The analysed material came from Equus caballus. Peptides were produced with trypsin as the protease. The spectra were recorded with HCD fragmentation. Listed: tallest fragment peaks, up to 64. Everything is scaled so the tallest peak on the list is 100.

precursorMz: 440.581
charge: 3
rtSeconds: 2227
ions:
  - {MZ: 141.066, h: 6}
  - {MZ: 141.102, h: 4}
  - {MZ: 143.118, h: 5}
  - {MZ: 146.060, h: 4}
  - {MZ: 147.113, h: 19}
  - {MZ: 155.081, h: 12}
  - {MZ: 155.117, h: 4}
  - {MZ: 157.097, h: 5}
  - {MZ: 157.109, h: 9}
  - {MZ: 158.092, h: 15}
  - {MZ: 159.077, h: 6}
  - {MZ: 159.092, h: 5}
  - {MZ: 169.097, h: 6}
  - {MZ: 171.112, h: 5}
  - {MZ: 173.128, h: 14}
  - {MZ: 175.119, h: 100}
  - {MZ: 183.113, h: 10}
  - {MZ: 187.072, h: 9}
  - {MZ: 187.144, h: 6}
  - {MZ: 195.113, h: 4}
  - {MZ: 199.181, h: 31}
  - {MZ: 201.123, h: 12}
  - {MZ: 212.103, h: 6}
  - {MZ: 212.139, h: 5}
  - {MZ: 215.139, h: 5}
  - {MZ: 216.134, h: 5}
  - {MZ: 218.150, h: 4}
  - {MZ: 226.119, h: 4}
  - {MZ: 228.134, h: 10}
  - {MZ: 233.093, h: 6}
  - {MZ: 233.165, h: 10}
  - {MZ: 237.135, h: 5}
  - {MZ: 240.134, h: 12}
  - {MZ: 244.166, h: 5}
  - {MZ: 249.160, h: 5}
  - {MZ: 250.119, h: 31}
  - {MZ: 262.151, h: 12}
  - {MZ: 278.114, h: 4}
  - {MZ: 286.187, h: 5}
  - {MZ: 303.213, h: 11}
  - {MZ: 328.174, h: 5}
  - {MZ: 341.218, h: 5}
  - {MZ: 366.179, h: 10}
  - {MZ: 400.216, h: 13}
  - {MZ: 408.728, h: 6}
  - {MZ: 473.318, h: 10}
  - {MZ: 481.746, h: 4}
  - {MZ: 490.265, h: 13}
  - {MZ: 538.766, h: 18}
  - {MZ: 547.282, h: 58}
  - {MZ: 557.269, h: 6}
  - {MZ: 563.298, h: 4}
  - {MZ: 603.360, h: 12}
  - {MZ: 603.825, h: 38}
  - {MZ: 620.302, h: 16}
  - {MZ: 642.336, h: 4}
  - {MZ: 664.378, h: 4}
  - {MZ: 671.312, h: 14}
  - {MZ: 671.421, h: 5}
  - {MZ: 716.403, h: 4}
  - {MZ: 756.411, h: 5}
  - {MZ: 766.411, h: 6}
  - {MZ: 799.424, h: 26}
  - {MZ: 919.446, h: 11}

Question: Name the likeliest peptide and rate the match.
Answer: IINYPREMKR
Estimated confidence: very high

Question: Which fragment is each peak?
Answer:
ion	m/z
y1-H2O	157.109
y1-NH3	158.092
y1	175.119
a2	199.181
int(IN)	228.134
int(NY-CO)	250.119
int(NY)	278.114
y2-NH3	286.187
y2	303.213
b3	341.218
y6-NH3++	400.216
y6++	408.728
y7-NH3++	481.746
y7++	490.265
y8-NH3++	538.766
y8++	547.282
y4	563.298
y9++	603.825
int(PREMK)	642.336
y6-NH3	799.424

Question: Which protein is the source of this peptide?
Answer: Matrix metallopeptidase 26 (MMP26, A0A3Q2I1S9), residues 108 to 117.